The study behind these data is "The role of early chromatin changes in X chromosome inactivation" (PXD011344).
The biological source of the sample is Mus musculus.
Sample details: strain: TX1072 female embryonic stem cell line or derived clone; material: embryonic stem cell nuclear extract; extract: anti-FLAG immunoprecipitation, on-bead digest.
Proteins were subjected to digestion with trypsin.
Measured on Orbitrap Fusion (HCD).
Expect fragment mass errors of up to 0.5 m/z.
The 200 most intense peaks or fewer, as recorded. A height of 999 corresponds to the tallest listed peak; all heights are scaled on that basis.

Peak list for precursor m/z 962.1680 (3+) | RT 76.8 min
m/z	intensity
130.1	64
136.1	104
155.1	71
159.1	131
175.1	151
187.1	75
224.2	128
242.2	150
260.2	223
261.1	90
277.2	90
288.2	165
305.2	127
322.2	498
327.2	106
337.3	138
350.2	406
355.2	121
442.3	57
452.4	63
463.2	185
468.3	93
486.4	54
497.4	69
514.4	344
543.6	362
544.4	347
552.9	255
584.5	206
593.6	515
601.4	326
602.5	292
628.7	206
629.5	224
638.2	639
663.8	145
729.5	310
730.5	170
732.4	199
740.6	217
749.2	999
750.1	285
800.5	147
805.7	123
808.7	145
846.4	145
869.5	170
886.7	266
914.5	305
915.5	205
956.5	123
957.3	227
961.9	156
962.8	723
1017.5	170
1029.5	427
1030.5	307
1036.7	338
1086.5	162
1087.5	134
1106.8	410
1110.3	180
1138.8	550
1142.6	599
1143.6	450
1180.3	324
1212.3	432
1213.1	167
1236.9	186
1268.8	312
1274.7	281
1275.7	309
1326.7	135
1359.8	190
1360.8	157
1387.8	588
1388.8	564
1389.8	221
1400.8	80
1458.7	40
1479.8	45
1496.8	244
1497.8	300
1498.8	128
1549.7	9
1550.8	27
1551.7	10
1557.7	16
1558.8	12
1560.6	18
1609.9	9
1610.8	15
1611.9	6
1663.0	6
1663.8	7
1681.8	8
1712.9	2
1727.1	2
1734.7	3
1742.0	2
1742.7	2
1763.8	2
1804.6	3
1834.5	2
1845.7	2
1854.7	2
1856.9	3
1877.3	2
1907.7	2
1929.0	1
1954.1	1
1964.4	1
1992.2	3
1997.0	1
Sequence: SNQGRPYTLSVALPGSILDN[Deamidated]AQSPELR
Probability correct: 0.65
Alternative assignments: SNQGRPYTLSVALPGSILDNAQSPELR at M+1 - 0.10; SNQGRPYTLSVALPGSILDNAQ[Deamidated]SPELR - 0.10
From protein: 28S rRNA (uridine-N(3))-methyltransferase (Spout1, Q3UHX9); Residues: 68-94; Organism: Mus musculus; Neutral mass: 2883.482 Da
Matched peaks, taking the likeliest candidate: 136.1 immonium Y, 175.1 y1, 288.2 y2, 497.4 y4-NH3, 514.4 y4, 552.9 b10++, 601.4 y5, 638.2 b12++, 729.5 y6, 730.5 y6 isotope, 740.6 y14-H2O++, 749.2 y14++, 800.5 y7, 915.5 y8, 956.5 precursor-H2O+++, 1017.5 b9, 1030.5 y9, 1086.5 b10-H2O, 1142.6 b22++, 1143.6 y10, 1274.7 b12, 1326.7 y12-NH3, 1387.8 b13, 1388.8 b13 isotope, 1400.8 y13, 1479.8 y14-H2O, 1497.8 y14, 1498.8 y14 isotope, 1742.0 b17